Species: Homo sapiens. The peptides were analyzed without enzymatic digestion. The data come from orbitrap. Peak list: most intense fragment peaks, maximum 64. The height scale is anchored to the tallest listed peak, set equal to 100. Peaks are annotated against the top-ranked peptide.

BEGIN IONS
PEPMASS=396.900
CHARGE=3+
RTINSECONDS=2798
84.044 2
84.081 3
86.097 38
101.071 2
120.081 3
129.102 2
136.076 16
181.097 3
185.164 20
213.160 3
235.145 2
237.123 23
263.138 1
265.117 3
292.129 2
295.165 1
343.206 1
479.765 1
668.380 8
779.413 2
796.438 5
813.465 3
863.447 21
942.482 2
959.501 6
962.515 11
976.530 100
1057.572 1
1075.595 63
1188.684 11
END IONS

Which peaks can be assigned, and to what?
976.530 is y8, 1075.595 is y9, 86.097 is L/I immonium, 185.164 is a2, 136.076 is Y immonium, 1188.684 is precursor, 668.380 is y6-NH3, 959.501 is y8-NH3, 796.438 is y7-NH3, 813.465 is y7, 213.160 is b2, 235.145 is int VY-CO, 101.071 is Q immonium, 292.129 is int YQ, 84.044 is Q-NH3 immonium, 263.138 is int VY, 1057.572 is b9, 343.206 is y6++, 479.765 is y8-H2O++

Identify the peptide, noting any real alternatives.
1) LVYQSRRGPL (99%)